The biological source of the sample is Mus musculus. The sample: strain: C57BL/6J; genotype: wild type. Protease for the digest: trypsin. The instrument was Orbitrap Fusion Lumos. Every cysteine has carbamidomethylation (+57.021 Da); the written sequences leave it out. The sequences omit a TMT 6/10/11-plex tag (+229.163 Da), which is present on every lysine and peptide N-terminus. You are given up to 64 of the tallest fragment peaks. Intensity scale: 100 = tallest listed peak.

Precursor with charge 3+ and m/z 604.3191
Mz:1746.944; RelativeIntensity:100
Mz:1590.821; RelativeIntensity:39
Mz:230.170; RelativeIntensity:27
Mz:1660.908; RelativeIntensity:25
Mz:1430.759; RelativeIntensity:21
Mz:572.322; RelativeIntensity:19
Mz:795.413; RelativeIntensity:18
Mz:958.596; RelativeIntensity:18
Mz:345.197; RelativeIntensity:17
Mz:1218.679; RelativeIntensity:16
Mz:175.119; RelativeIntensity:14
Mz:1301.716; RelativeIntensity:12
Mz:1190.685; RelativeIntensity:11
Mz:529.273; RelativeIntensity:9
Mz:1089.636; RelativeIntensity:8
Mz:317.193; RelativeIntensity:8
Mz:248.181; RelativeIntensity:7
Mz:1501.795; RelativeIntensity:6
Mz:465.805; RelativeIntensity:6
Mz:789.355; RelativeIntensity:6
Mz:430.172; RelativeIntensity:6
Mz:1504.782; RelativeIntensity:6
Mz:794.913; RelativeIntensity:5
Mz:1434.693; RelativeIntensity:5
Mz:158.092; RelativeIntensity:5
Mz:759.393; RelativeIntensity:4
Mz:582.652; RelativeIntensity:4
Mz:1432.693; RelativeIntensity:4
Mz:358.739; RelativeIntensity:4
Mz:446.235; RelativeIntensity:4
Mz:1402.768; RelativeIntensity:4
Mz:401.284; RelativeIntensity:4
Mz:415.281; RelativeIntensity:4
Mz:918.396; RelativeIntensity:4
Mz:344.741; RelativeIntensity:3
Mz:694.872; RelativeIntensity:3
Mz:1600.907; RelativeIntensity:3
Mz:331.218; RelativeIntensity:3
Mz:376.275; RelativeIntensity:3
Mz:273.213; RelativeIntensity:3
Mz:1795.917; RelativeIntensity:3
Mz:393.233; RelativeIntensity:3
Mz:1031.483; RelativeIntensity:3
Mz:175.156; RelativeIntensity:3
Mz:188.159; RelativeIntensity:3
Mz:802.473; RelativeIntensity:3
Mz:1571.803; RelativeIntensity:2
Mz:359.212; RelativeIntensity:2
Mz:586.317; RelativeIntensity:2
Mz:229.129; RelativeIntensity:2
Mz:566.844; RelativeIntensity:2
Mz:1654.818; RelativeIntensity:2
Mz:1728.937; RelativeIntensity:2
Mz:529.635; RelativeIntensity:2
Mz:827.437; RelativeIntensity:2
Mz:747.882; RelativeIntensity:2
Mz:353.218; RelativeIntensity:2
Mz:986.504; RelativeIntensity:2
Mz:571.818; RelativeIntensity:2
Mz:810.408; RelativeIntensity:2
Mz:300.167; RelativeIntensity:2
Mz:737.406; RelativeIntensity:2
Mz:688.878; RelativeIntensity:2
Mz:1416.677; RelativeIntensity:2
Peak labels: 175.12 -> y1 +R, 317.19 -> y3 +AA, 446.24 -> y4 +E, 359.21 -> b1 +E, 358.74 -> b2 2+ +K, 415.28 -> b3 2+ +L, 958.60 -> b4 +E, 1089.64 -> b5 +M, 1218.68 -> b6 +E, 747.88 -> b8 2+ +M(ox)E, 158.09 -> y1-NH3, 229.13 -> y2-NH3, 300.17 -> y3-NH3, 529.27 -> y5-CH4SO, 789.36 -> y7-CH4SO, 918.40 -> y8-CH4SO, 1031.48 -> y9-CH4SO, 1301.72 -> b7-CH4SO, 1430.76 -> b8-CH4SO, 1501.80 -> b9-CH4SO, 810.41 -> b10-NH3 2+, 331.22 -> a1, 1190.69 -> a6, 230.17 -> intact tag
Call: EKLEMEM(ox)EAAR
Probability correct: 0.98
Molecular formula: C70[13C]8H133N17[15N]2O25S2
Monoisotopic mass: 1809.9371 Da
Matched intensity: 37%
Bonds covered: 9 of 10
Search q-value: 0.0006
From protein: Non-POU domain-containing octamer-binding protein (Nono, Q99K48)
Protein positions: 296-306
Species: Mus musculus